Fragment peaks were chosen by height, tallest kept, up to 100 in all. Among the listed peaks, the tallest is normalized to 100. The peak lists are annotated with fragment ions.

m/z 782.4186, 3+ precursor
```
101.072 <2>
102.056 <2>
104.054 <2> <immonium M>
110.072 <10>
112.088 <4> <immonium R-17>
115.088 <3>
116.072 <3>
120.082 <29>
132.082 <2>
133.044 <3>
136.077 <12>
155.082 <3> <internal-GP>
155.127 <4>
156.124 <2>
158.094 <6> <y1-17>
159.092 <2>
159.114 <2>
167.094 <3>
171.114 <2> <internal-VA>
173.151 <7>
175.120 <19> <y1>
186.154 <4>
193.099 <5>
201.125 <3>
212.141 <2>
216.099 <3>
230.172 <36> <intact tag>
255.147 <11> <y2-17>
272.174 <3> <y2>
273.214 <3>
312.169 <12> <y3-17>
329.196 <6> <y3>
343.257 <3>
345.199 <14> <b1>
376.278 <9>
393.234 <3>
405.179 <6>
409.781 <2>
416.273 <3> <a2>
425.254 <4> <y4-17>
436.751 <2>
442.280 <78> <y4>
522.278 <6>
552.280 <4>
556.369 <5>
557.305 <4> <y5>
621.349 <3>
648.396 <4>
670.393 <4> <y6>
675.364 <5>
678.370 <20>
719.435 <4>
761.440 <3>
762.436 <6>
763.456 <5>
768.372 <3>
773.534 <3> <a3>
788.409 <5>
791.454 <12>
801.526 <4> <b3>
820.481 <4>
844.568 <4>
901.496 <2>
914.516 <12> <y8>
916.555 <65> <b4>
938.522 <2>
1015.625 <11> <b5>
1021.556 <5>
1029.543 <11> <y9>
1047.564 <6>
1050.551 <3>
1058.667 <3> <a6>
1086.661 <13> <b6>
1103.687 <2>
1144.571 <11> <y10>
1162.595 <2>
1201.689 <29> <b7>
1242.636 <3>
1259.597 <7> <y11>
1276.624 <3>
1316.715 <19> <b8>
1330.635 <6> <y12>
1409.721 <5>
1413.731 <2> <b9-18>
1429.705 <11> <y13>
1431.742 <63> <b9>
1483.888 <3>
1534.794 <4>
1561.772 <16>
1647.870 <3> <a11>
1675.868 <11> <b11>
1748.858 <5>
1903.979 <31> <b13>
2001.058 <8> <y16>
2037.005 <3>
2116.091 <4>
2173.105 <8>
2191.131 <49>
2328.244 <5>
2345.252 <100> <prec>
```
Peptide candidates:
1) [+229.1629]-DVK[+229.1629]DVADDDMILDIGPR (very strong)
Modifications: a TMT 6/10/11-plex tag on the N-terminus and a TMT 6/10/11-plex tag on K3 | Elemental formula: C95[13C]8H171N23[15N]2O34S | Protein: Phosphoglycerate kinase (pgk, Q0KE56) | Location: 284-300 | Organism: Cupriavidus necator

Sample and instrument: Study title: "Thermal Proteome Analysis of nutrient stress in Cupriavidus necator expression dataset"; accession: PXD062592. The origin of the sample is Cupriavidus necator H16. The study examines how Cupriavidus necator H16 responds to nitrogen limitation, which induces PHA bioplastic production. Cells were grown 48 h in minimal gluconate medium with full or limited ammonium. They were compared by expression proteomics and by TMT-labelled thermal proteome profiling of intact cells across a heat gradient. Recorded for this sample: strain: H16; material: cells. Protein cleavage by trypsin. The instrument was Q Exactive. Peaks come from MaxQuant's processed lists, in which most multiply charged fragments are given as 1+.